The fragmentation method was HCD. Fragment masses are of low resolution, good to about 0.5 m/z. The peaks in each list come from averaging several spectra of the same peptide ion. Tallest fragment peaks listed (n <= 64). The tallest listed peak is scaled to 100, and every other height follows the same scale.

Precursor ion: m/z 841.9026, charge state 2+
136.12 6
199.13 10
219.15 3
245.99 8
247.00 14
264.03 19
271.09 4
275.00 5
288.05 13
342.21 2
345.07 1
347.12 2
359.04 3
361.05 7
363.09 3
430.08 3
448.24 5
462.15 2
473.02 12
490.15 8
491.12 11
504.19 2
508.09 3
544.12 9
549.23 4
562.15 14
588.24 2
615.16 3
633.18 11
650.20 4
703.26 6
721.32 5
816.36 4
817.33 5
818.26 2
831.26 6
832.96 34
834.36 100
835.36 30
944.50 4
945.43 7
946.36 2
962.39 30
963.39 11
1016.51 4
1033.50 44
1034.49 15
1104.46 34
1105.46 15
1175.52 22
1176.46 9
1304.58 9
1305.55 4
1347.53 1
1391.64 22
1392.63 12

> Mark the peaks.
245.99 -> y2; 347.12 -> y3; 448.24 -> y4; 549.23 -> y5; 834.36 -> y8; 962.39 -> y9; 1033.50 -> y10; 1104.46 -> y11; 1175.52 -> y12; 1304.58 -> y13; 1391.64 -> y14; 508.09 -> b4; 650.20 -> b6; 721.32 -> b7; 946.36 -> b9; 430.08 -> y4-18; 816.36 -> y8-18; 817.33 -> y8-17; 944.50 -> y9-18; 945.43 -> y9-17; 1016.51 -> y10-17; 275.00 -> b2-17; 361.05 -> b3-18; 490.15 -> b4-18; 491.12 -> b4-17; 562.15 -> b5-17; 633.18 -> b6-17; 703.26 -> b7-18; 831.26 -> b8-18; 264.03 -> a2; 832.96 -> prec-18^2; 136.12 -> imm. Y; 818.26 -> y8-17 13C; 835.36 -> y8 13C; 963.39 -> y9 13C; 1034.49 -> y10 13C; 1105.46 -> y11 13C; 1176.46 -> y12 13C; 1305.55 -> y13 13C; 1392.63 -> y14 13C

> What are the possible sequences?
QYSEAAAQPTSTTTAR 0.99

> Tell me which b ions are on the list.
b4, b6, b7 and b9.

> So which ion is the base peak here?
Assignment for m/z 834.36: y8, i.e. the last 8 residues (PTSTTTAR), charge 1+.

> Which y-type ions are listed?
y2, y3, y4, y5, y8, y9, y10, y11, y12, y13 and y14.

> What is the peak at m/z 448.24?
The identity of the m/z 448.24 peak is y4: the last 4 residues (TTAR), charge 1+.